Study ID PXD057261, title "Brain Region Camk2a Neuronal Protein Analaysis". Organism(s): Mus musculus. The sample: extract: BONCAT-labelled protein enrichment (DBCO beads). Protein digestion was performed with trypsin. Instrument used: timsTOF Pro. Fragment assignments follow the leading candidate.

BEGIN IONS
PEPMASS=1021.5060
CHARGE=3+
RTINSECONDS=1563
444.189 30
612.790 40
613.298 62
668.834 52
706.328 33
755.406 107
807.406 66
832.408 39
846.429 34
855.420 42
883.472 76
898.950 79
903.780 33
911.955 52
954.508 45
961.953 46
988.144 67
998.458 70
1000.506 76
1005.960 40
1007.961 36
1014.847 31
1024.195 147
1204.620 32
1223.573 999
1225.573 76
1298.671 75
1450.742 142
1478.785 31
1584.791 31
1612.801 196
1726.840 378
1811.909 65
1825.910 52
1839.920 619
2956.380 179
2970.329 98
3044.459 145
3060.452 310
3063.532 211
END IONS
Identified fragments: 998.458 -> y8; 1223.573 -> y10; 668.834 -> y11^2+; 832.408 -> y14^2+; 755.406 -> b6; 883.472 -> b7; 954.508 -> b8; 1612.801 -> b14; 1726.840 -> b15; 1839.920 -> b16; 855.420 -> b15-17^2+; 911.955 -> b16-17^2+; 444.189 -> internal PQM[Oxidation]A
Candidate sequences:
1. HLDYLIQATNETNVNIPQM[Oxidation]ADTLFER (confidence 90%)
Modified residues: oxidation on M19
Molecular formula: C133H208N36O45S
Calculated monoisotopic mass: 3061.4815 Da
Intensity explained: 55%
Cleavages seen: 8 of 25
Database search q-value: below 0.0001
Protein match: Clathrin coat assembly protein AP180 (Snap91, Q61548)